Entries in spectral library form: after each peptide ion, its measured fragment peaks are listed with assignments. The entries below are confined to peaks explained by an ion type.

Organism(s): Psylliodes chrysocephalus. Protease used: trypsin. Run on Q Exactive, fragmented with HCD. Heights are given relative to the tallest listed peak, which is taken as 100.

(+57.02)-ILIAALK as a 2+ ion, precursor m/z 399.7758
84.08,6 imm(K-NH3)
86.10,42 imm(L/I)
129.10,9 y1-H2O
130.09,8 y1-NH3
143.12,100 a1
147.11,15 y1
157.13,2 int. IA-CO
171.11,2 b1
185.13,4 int. IA
199.18,7 int. LI-CO
227.18,3 int. LI
242.19,1 y2-H2O
256.17,12 int. IAA
256.20,38 a2
260.20,10 y2
284.20,8 b2
298.21,4 int. LIA
331.23,7 y3
369.25,8 int. LIAA
397.28,2 b3
402.27,12 y4
468.32,2 b4
515.36,30 y5
628.44,13 y6
Conf.: good

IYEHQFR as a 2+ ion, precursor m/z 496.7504
84.05,3 imm(E-H2O)
86.10,100 imm(L/I)
101.07,3 imm(Q)
102.06,12 imm(E)
110.07,20 imm(H)
120.08,5 imm(F)
136.08,54 imm(Y)
175.12,19 y1
249.16,64 a2
277.15,24 b2
294.16,42 y4++
322.19,13 y2
349.67,25 y5-H2O++
358.68,13 y5++
440.21,63 y6++
450.25,18 y3
487.75,3 precursor-H2O++
587.31,42 y4
716.35,55 y5
879.41,28 y6
Conf.: firm